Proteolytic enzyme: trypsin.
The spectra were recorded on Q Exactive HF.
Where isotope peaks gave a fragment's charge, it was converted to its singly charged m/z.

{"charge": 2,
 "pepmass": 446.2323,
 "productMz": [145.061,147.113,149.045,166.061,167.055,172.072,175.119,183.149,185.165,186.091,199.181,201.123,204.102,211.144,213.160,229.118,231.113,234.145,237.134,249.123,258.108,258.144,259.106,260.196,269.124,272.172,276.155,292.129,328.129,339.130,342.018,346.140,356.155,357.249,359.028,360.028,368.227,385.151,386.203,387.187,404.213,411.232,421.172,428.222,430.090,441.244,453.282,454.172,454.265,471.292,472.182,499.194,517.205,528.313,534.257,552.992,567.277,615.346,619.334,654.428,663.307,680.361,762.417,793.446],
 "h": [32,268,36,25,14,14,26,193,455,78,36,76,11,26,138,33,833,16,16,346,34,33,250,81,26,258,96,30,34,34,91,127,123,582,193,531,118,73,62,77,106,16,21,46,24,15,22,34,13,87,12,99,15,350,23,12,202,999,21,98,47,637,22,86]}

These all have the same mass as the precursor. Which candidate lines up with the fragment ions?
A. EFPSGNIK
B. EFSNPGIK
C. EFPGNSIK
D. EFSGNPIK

Choose D, EFSGNPIK.

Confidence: near certain
Labelled peaks: 147.113 y1; 260.196 y2; 357.249 y3; 471.292 y4; 528.313 y5; 615.346 y6; 762.417 y7; 421.172 b4; 453.282 y4-H2O; 454.265 y4-NH3; 259.106 b2-H2O; 346.140 b3-H2O; 517.205 b5-H2O; 249.123 a2; 269.124 internal GNP; 292.129 internal FSG; 356.155 internal SGNP